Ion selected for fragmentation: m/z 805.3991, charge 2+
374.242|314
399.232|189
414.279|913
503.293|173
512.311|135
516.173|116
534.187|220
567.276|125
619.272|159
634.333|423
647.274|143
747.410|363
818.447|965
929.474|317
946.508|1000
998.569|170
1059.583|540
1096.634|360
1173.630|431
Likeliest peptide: GSYENLQAIMEAGVK
Match confidence: firm
Other possibilities: none found
Modified residues: none
Elemental formula: C69H112N18O24S
Theoretical neutral mass: 1608.7818 Da
Precursor mass error: +1.2 ppm
Taxon: Arabidopsis thaliana
Measured neutral mass: 1608.784 Da
Order not shown by the fragments: G1-E4, I9-E11, A12-K15
Ion assignments: y4 374.242, b5-17 534.187, b6-17 647.274, y7 747.410, y8 818.447, y9-17 929.474, y9 946.508, y10 1059.583, y11 1173.630

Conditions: In terms of species, the sample is from Arabidopsis thaliana. Sample conditions: strain: Col-0; time: 2.5 weeks growth; medium: soil, 16 hour photoperiod. The peptides come from proteins digested with trypsin. Mass spectrometer: Q Exactive.